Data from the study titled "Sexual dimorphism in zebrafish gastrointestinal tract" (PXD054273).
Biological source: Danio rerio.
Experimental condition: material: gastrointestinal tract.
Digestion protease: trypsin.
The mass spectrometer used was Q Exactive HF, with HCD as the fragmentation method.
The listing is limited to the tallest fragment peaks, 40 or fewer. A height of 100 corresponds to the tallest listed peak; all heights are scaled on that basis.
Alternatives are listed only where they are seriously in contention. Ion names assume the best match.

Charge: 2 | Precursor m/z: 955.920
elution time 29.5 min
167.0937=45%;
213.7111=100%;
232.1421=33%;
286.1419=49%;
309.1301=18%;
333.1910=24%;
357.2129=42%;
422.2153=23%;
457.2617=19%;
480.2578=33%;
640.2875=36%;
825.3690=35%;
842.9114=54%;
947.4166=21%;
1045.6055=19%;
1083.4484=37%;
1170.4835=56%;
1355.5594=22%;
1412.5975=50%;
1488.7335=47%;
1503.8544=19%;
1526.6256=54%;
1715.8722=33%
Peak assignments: 232.1421 is y2, 286.1419 is b3, 333.1910 is y3, 480.2578 is y4, 640.2875 is y5, 825.3690 is y7, 947.4166 is prec-NH3++, 1083.4484 is y9, 1170.4835 is y10, 1355.5594 is y12, 1412.5975 is y13, 1526.6256 is y14
Best candidate: IGDVNGGQSEENAC[Carbamidomethyl]FTGR
Confidence: 0.99
Modifications: carbamidomethylation on C14 | Molecular formula: C76H119N25O31S | Calculated monoisotopic mass: 1909.8225 Da | Explained intensity: 52% | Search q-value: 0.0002 | Protein: Nidogen 1a (nid1a, F1RAG3) | Position in protein: 593-610 | Organism: Danio rerio | Observed mass: 1909.825 Da | Order taken from the database: I1-D3, G7-Q8, N12-A13, G17-R18